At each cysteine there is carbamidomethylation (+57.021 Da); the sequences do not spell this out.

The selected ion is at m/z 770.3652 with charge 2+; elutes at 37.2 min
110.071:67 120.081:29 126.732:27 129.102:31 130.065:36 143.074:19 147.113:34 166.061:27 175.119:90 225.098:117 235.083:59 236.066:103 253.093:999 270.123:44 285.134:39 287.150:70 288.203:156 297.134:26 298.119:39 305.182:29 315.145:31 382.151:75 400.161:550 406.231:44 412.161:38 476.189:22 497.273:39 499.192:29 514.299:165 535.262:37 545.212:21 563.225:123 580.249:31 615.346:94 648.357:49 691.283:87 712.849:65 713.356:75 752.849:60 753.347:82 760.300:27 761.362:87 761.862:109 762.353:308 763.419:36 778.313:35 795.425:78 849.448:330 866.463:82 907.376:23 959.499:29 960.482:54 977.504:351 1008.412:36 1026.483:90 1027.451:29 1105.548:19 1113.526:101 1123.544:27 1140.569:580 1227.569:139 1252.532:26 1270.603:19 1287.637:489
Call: DHFYQSFTPEIR (very strong, 99%)
Modifications: none; Formula: C71H98N18O21; Monoisotopic mass: 1538.7154 Da; Precursor error: +0.3 ppm; Explained intensity: 74%; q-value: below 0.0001
Interpreted peaks:
mz,ion
110.071,H immonium
120.081,F immonium
175.119,y1
225.098,a2
235.083,b2-H2O
253.093,b2
285.134,int(HF)
288.203,y2
382.151,b3-H2O
400.161,b3
497.273,y4-NH3
514.299,y4
545.212,b4-H2O
563.225,b4
615.346,y5
691.283,b5
712.849,y11^2
713.356,y11^2 13C
760.300,b6-H2O
761.362,p-H2O^2
761.862,p-H2O^2 13C
778.313,b6
849.448,y7
907.376,b7-H2O
959.499,y8-H2O
960.482,y8-NH3
977.504,y8
1008.412,b8-H2O
1123.544,y9-NH3
1140.569,y9
1252.532,b10
1270.603,y10-NH3
1287.637,y10
Looks chimeric with: QWNSCAFLETSAK, charge 2, m/z 771.36; its peaks: y1 147.113, y3 305.182, b2 315.145, y4 406.231, y6 648.357, y7 795.425, y8 866.463, y10 1113.526, y11 1227.569

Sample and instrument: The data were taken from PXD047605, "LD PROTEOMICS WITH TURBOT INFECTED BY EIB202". Sample organism: Scophthalmus maximus. Experimental condition: material: liver lipid droplets; time: 48 hours post-injection; treatment: PBS injection (control). The sample was digested using trypsin. Instrument: Q Exactive HF; fragmentation: HCD.